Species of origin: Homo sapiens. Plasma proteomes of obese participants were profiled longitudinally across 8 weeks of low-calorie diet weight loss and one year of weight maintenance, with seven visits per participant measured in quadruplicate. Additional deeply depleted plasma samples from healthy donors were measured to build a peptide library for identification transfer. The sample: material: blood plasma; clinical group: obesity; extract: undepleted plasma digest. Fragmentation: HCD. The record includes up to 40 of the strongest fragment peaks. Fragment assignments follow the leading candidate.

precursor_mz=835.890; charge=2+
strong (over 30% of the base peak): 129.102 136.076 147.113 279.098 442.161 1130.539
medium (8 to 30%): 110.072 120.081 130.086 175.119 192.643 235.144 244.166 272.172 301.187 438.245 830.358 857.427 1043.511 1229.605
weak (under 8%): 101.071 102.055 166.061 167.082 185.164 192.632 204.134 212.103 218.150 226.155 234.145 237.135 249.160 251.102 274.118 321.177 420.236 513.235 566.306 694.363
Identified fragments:
| m/z | ion |
|---|---|
| 147.113 | y1 |
| 204.134 | y2 |
| 301.187 | y3 |
| 438.245 | y4 |
| 566.306 | y5 |
| 694.363 | y6 |
| 857.427 | y7 |
| 1043.511 | y8 |
| 1130.539 | y9 |
| 1229.605 | y10 |
| 279.098 | b2 |
| 442.161 | b3 |
| 129.102 | y1-18 |
| 130.086 | y1-17 |
| 420.236 | y4-18 |
| 251.102 | a2 |
| 274.118 | internal SW |
| 101.071 | imm. Q |
| 110.072 | imm. H |
| 136.076 | imm. Y |
Shortlist:
#1 YN(+0.98)YVSWYQQHPGK [99%]
PTMs: deamidation on N2
Matched intensity: 71%
Precursor neutral mass: 1669.765 Da